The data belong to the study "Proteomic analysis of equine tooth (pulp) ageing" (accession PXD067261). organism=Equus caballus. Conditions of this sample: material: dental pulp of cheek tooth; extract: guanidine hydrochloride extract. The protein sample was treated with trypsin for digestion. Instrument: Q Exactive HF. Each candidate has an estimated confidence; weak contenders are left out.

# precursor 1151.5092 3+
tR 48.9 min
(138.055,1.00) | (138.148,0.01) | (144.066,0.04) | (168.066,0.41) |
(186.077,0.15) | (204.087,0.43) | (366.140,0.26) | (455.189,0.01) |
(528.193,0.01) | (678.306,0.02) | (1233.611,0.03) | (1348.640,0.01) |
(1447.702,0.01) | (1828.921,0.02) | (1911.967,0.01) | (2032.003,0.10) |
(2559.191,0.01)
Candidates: no confident match
Observed mass: 3451.506 Da